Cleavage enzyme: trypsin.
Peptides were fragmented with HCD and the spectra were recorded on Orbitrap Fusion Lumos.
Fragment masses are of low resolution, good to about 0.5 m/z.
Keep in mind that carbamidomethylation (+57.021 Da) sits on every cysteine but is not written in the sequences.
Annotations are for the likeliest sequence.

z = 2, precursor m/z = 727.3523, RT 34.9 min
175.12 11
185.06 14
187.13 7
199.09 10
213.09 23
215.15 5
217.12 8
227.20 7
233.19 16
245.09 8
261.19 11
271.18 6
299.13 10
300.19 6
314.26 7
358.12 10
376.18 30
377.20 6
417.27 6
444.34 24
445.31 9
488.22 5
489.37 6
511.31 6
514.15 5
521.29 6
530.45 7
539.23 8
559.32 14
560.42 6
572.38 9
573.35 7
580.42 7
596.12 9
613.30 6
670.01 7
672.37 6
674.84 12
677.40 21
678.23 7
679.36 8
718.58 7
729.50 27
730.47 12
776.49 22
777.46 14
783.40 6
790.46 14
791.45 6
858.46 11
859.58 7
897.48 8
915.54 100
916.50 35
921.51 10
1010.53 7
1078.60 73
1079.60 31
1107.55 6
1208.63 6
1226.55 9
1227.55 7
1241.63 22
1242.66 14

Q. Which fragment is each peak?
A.
m/z 175.12: y1+
m/z 185.06: a2+
m/z 213.09: b2+
m/z 271.18: y2-NH3+
m/z 358.12: b3-H2O+
m/z 376.18: b3+
m/z 377.20: b3+ 13C
m/z 444.34: y4+
m/z 445.31: y4+ 13C
m/z 511.31: a4+
m/z 521.29: b4-H2O+
m/z 539.23: b4+
m/z 559.32: y5+
m/z 560.42: y5+ 13C
m/z 596.12: b5+
m/z 670.01: y12++
m/z 672.37: y6+
m/z 718.58: precursor-H2O++
m/z 729.50: y7+
m/z 730.47: y7+ 13C
m/z 858.46: y8+
m/z 859.58: y8+ 13C
m/z 897.48: y9-H2O+
m/z 915.54: y9+
m/z 916.50: y9+ 13C
m/z 1010.53: b9+
m/z 1078.60: y10+
m/z 1079.60: y10+ 13C
m/z 1241.63: y11+
m/z 1242.66: y11+ 13C

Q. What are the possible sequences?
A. DPYYGEGLDGVIR
Estimated confidence: very strong, 99%
Other contenders: none